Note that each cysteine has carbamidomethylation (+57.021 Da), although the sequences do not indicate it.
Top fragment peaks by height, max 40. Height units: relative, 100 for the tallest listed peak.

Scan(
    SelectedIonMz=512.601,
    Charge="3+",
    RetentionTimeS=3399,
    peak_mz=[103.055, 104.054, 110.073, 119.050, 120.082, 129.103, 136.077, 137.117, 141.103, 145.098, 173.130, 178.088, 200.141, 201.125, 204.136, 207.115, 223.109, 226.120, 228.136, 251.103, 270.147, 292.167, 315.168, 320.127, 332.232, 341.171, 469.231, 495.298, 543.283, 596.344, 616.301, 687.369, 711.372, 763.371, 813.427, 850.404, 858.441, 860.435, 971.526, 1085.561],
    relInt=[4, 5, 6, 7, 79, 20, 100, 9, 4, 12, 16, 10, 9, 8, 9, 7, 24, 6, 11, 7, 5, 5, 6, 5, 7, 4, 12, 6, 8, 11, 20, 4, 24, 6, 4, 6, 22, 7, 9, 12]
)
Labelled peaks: {"y2": 204.136, "y3": 332.232, "y4": 495.298, "y5": 596.344, "y6": 711.372, "y7": 858.441, "y8": 971.526, "y9": 1085.561, "y9 2+": 543.283, "b2": 251.103, "y1-H2O": 129.103, "b3-H2O": 320.127, "a2": 223.109, "int SL-CO": 173.130, "int LN-CO": 200.141, "int SL": 201.125, "int LN": 228.136, "int YK": 292.167, "int SLN": 315.168, "Imm-F": 120.082, "Imm-Y": 136.077}
Sequence: YSSLNLFDTYKGK
Reliability: 0.99
Modifications: none | Calculated mass: 1534.7668 Da | Intensity explained: 74% | Source protein: Protein PRRC2A (PRRC2A, P48634) | Position in protein: 17-29 | Neutral mass: 1534.781 Da

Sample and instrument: Sampled organism(s): Homo sapiens. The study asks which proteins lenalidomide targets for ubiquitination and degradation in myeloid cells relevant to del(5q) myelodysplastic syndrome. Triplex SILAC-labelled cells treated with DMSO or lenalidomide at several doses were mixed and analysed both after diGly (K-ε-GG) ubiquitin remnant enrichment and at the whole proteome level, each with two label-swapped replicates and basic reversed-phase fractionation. Conditions of this sample: extract: whole proteome; method: triplex SILAC (light/medium/heavy), basic reversed-phase fractionation, Q Exactive; silac mix: light DMSO, medium lenalidomide 1 uM, heavy lenalidomide 10 uM; fraction: 18. enzyme=trypsin. Peptide fragmentation: HCD.